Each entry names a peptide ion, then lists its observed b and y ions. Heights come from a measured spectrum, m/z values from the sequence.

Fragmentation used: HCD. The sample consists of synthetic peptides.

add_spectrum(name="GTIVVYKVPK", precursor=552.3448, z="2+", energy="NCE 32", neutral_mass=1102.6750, mass=[147.113, 159.076, 244.166, 272.160, 343.234, 367.234, 371.229, 416.768, 470.297, 471.329, 473.310, 634.392, 733.461, 832.529, 860.524, 945.613], height=[36.5, 15.3, 94.1, 34.1, 40.0, 8.2, 34.1, 20.0, 7.1, 15.3, 20.0, 63.5, 100.0, 71.8, 22.4, 9.4], assignment=["y1", "b2", "y2", "b3", "y3", "y6^2", "b4", "y7^2", "b5", "y4", "y8^2", "y5", "y6", "y7", "b8", "y8"])

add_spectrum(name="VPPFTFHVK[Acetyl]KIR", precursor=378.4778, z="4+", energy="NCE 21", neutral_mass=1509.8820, mass=[197.128, 274.848, 343.240, 411.769, 416.298, 438.928, 471.278, 485.303, 535.827, 586.404, 609.361, 657.888, 685.472], height=[7.0, 1.0, 5.0, 5.0, 1.0, 100.0, 77.0, 3.0, 15.0, 4.0, 17.0, 13.0, 2.0], assignment=["b2", "y6^3", "y5^2", "y6^2", "y3", "y10^3", "y11^3", "y7^2", "y8^2", "y4", "y9^2", "y10^2", "y5"])

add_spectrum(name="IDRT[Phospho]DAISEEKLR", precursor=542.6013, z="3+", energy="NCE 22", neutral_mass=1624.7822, mass=[175.119, 273.174, 288.203, 381.211, 416.298, 433.194, 437.753, 473.272, 530.785, 541.232, 545.341, 674.383, 681.260, 726.343, 752.297, 756.856, 761.415, 865.382, 874.499, 1081.456], height=[11.0, 15.0, 8.0, 81.0, 14.0, 12.0, 26.0, 33.0, 14.0, 7.0, 22.0, 22.0, 28.0, 13.0, 73.0, 10.0, 100.0, 42.0, 9.0, 8.0], assignment=["y1", "y4^2", "y2", "y6^2", "y3", "b7^2", "y7^2", "y8^2", "y9^2", "b9^2", "y4", "y5", "b5", "b12^2", "b6", "y12^2", "y6", "b7", "y7", "b9"])

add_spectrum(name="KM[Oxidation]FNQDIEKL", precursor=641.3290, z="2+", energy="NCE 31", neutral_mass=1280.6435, mass=[260.197, 276.138, 389.239, 390.671, 502.324, 745.409, 780.334, 859.452, 893.419, 1006.520, 1022.461, 1153.556], height=[100.0, 10.3, 25.6, 15.4, 12.8, 10.3, 53.9, 20.5, 35.9, 46.2, 71.8, 18.0], assignment=["y2", "b2", "y3", "b6^2", "y4", "y6", "b6", "y7", "b7", "y8", "b8", "y9"])

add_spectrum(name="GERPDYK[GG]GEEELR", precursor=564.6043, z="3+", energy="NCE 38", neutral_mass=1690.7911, mass=[175.119, 187.071, 288.203, 343.172, 417.246, 480.730, 546.288, 555.252, 675.331, 718.315, 732.352, 753.371, 960.453, 974.490], height=[17.0, 8.0, 23.0, 17.0, 12.0, 1.0, 22.0, 73.0, 16.0, 16.0, 100.0, 2.0, 1.0, 4.0], assignment=["y1", "b2", "y2", "b3", "y3", "b7^2", "y4", "b5", "y5", "b6", "y6", "y11^2", "b7", "y7"])

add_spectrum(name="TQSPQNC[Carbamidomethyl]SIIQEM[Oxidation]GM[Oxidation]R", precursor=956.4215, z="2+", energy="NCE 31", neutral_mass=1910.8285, mass=[175.119, 230.114, 317.146, 379.176, 526.211, 542.257, 655.254, 656.300, 783.312, 798.352, 816.331, 841.868, 896.396, 1009.481, 1016.447, 1096.513, 1129.531, 1256.543, 1370.586, 1498.645, 1595.698], height=[7.0, 39.0, 22.0, 12.0, 13.0, 5.0, 21.0, 6.0, 50.0, 100.0, 5.0, 35.0, 50.0, 11.0, 4.0, 25.0, 4.0, 20.0, 16.0, 1.0, 6.0], assignment=["y1", "b2", "b3", "y3", "y4", "b5", "y5", "b6", "y6", "y13^2", "b7", "y14^2", "y7", "y8", "b9", "y9", "b10", "y10", "y11", "y12", "y13"])

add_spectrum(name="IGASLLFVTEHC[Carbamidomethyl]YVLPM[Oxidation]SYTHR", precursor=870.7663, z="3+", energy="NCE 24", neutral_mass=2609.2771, mass=[171.113, 242.150, 329.182, 442.266, 454.208, 510.750, 555.350, 746.369, 795.903, 905.406, 907.409, 954.940, 1020.493, 1028.474, 1085.016, 1119.562, 1141.558, 1185.074, 1220.593, 1249.104, 1282.625, 1590.798, 1703.883], height=[15.0, 15.0, 15.0, 24.0, 65.0, 30.0, 15.0, 13.0, 20.0, 29.0, 99.0, 22.0, 22.0, 100.0, 46.0, 8.0, 22.0, 18.0, 18.0, 30.0, 9.0, 13.0, 9.0], assignment=["b2", "b3", "b4", "b5", "y7^2", "y8^2", "b6", "b13^2", "b14^2", "y14^2", "y7", "y15^2", "y8", "y16^2", "y17^2", "y9", "y18^2", "y19^2", "y20^2", "y21^2", "y10", "b14", "b15"])

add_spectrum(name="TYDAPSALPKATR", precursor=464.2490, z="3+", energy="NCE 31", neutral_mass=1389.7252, mass=[175.119, 265.118, 276.167, 286.679, 343.221, 347.204, 378.740, 380.145, 422.256, 470.782, 475.299, 506.301, 563.814, 572.352, 645.346, 685.436, 756.473, 843.505, 940.557], height=[3.0, 10.0, 1.0, 5.0, 2.0, 3.0, 3.0, 7.0, 7.0, 100.0, 3.0, 18.0, 22.0, 64.0, 2.0, 13.0, 12.0, 22.0, 14.0], assignment=["y1", "b2", "y2", "y5^2", "y6^2", "y3", "y7^2", "b3", "y8^2", "y9^2", "y4", "y10^2", "y11^2", "y5", "y12^2", "y6", "y7", "y8", "y9"])

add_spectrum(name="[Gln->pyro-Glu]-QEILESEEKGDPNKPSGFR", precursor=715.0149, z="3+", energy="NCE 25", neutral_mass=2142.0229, mass=[175.119, 241.082, 282.150, 346.198, 354.166, 403.219, 451.746, 466.241, 467.250, 509.259, 537.770, 563.294, 596.293, 601.817, 666.339, 683.325, 691.389, 730.860, 774.376, 805.432, 838.897, 839.402, 895.439, 902.484, 1074.533, 1241.553, 1452.649], height=[2.0, 2.0, 4.0, 4.0, 27.0, 2.0, 100.0, 2.0, 20.0, 1.0, 5.0, 51.0, 7.0, 10.0, 9.0, 2.0, 4.0, 10.0, 53.0, 2.0, 38.0, 25.0, 13.0, 7.0, 1.0, 26.0, 2.0], assignment=["y1", "b2", "y5^2", "y6^2", "b3", "y7^2", "y8^2", "y4", "b4", "y9^2", "y10^2", "y5", "b5", "y11^2", "y12^2", "b6", "y6", "y13^2", "y14^2", "y7", "y15^2", "b15^2", "y16^2", "y8", "y10", "b11", "b13"])

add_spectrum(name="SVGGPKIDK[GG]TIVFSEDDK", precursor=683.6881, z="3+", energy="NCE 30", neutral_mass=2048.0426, mass=[147.113, 187.108, 244.129, 262.140, 301.151, 377.167, 506.209, 526.298, 549.301, 593.241, 605.843, 639.382, 648.328, 655.377, 728.912, 740.310, 754.409, 772.428, 839.378, 874.957, 894.462, 903.468, 931.978, 952.462, 981.513, 996.547, 1053.510, 1097.595, 1410.675], height=[7.0, 35.0, 7.0, 24.0, 4.0, 11.0, 10.0, 4.0, 8.0, 34.0, 5.0, 7.0, 2.0, 4.0, 2.0, 81.0, 13.0, 4.0, 100.0, 18.0, 4.0, 8.0, 85.0, 28.0, 2.0, 10.0, 14.0, 6.0, 3.0], assignment=["y1", "b2", "b3", "y2", "b4", "y3", "y4", "b6", "b10^2", "y5", "b11^2", "b7", "y10^2", "b12^2", "b13^2", "y6", "b8", "b14^2", "y7", "y14^2", "b16^2", "y15^2", "y16^2", "y8", "y17^2", "b9", "y9", "b10", "y11"])

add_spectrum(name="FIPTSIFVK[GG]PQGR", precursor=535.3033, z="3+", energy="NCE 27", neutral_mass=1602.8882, mass=[175.119, 229.130, 232.140, 261.160, 350.198, 399.733, 457.252, 473.267, 529.809, 546.292, 573.325, 623.849, 672.375, 699.390, 798.458, 945.526, 1058.611, 1145.643, 1246.690], height=[1.0, 8.0, 2.0, 19.0, 5.0, 3.0, 54.0, 5.0, 1.0, 10.0, 5.0, 5.0, 100.0, 19.0, 14.0, 21.0, 3.0, 7.0, 2.0], assignment=["y1", "y4^2", "y2", "b2", "y5^2", "y6^2", "y4", "y7^2", "y8^2", "b5", "y9^2", "y10^2", "y11^2", "y5", "y6", "y7", "y8", "y9", "y10"])

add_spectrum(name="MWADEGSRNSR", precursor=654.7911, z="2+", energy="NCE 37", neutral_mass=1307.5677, mass=[175.119, 262.151, 318.127, 338.678, 376.194, 389.164, 403.199, 460.713, 496.231, 589.271, 676.349, 805.391, 920.418, 991.455], height=[44.0, 7.0, 36.0, 30.0, 9.0, 9.0, 100.0, 4.0, 5.0, 25.0, 3.0, 5.0, 6.0, 13.0], assignment=["y1", "y2", "b2", "y6^2", "y3", "b3", "y7^2", "y8^2", "y9^2", "y10^2", "y6", "y7", "y8", "y9"])

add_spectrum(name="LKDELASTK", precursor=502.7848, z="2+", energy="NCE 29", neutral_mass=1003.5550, mass=[147.113, 242.186, 248.160, 335.193, 357.213, 406.230, 446.243, 519.314, 648.356, 763.383, 891.478], height=[6.0, 13.0, 3.0, 7.0, 4.0, 7.0, 51.0, 7.0, 12.0, 100.0, 12.0], assignment=["y1", "b2", "y2", "y3", "b3", "y4", "y8^2", "y5", "y6", "y7", "y8"])